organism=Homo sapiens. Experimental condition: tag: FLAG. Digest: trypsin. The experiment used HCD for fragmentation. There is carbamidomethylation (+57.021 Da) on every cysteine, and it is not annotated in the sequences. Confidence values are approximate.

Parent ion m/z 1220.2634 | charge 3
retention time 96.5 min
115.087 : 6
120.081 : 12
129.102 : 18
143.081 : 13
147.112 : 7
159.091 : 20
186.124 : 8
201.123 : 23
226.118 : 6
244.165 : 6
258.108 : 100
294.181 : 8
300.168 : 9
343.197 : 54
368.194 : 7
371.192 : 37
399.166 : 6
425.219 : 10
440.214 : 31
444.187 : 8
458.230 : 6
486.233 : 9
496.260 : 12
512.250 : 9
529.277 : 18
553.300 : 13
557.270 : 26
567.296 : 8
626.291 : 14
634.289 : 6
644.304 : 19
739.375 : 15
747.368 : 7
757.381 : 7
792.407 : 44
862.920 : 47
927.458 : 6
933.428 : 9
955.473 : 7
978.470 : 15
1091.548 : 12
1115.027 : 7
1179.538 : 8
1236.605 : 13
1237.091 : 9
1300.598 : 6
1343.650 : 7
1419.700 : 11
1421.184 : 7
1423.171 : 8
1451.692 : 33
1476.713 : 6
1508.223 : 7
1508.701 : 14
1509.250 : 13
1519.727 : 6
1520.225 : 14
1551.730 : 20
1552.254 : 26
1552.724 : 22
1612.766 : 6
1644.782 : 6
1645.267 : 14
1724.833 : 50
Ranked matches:
1) AADIWSLGCTIIEM(+15.99)ATGKPPFYELGEPQAAMFK 0.99
Mods: oxidation on M14
Monoisotopic mass: 3657.7558 Da
Mass error: +3.4 ppm
Matched intensity: 74%
Bond coverage: 18 of 32
Protein: Mitogen-activated protein kinase kinase kinase 5 (MAP3K5, Q99683)
Residues: 861-893
Organism: Homo sapiens
Residues the ladder does not order: C9-E13, M14-T16, G17-K18, P19-E23, G25-E26, P27-Q28
Fragment assignments: 115.087: a2 | 120.081: Imm-F | 129.102: y1-H2O | 143.081: b2 | 147.112: y1 | 159.091: Imm-W | 186.124: int GK | 201.123: int SL | 226.118: int PQ | 258.108: b3 | 294.181: y2 | 300.168: int IW | 343.197: a4 | 368.194: int PQAA | 371.192: b4 | 425.219: y3 | 486.233: int ADIW | 496.260: y4 | 529.277: a5 | 557.270: b5 | 567.296: y5 | 626.291: b6-H2O | 634.289: int PPFYE | 644.304: b6 | 739.375: b7-H2O | 747.368: int PPFYEL | 757.381: b7 | 792.407: y7 | 862.920: y15 2+ | 955.473: y17 2+ | 978.470: y9 | 1091.548: y10 | 1115.027: y20 2+ | 1419.700: y26-CH4SO 2+ | 1423.171: y25 2+ | 1451.692: y26 2+ | 1508.223: y27 2+ | 1551.730: y28 2+ | 1644.782: y29 2+ | 1724.833: y15